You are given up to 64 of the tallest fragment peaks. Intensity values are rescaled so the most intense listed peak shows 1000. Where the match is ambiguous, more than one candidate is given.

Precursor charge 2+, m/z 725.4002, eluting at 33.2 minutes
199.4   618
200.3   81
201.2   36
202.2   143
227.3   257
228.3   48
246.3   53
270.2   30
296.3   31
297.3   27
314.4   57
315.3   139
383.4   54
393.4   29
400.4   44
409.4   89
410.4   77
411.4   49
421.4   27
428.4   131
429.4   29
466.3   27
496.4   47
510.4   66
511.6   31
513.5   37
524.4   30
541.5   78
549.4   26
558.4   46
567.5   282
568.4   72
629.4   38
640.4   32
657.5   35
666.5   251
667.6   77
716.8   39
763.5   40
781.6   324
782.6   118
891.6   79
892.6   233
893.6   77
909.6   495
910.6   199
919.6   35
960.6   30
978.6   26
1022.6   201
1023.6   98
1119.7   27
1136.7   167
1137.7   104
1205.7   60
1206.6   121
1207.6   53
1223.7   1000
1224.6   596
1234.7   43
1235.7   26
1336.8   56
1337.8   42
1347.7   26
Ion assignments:
- y2 +VK, 246.3
- y3 +Y, 409.4
- y4 +T, 510.4
- y5 +G, 567.5
- y6 +V, 666.5
- y7 +D, 781.6
- y8 +Q, 909.6
- y9 +I, 1022.6
- y10 +N, 1136.7
- y11 +S, 1223.7
- y12 +I, 1336.8
- b2 +II, 227.3
- b3 +S, 314.4
- b4 +N, 428.4
- b5 +I, 541.5
- y5-H2O, 549.4
- y7-H2O, 763.5
- y8-H2O, 891.6
- y8-NH3, 892.6
- y10-NH3, 1119.7
- y11-H2O, 1205.7
- y11-NH3, 1206.6
- b3-H2O, 296.3
- b5-NH3, 524.4
- a2, 199.4
- a4, 400.4
- a5, 513.5
- b4+i, 429.4
- y4+i, 511.6
- y5+i, 568.4
- y6+i, 667.6
- y7+i, 782.6
- y8-NH3+i, 893.6
- y8+i, 910.6
- y10+i, 1137.7
- y11-NH3+i, 1207.6
- y11+i, 1224.6
- y12+i, 1337.8
Peptide: IISNIQDVGTYVK
ID confidence: 99%
Also possible: none
Modifications: none
Calculated mass: 1448.7875 Da
Precursor error: -1.1 ppm
Share of listed intensity explained: 83%
Cleavages seen: 11 of 12
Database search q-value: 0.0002
Precursor neutral mass: 1448.786 Da

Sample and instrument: Sample conditions: organism: enrichment culture (Acetobacterium wieringae and Comamonas sp.); material: cells; medium: H2/bicarbonate minimal medium; treatment: no isoprene; time: 10 days. Proteolysis was carried out with trypsin. Instrument: Orbitrap Fusion Lumos, HCD. The fragment scans are low resolution (about ±0.5 m/z).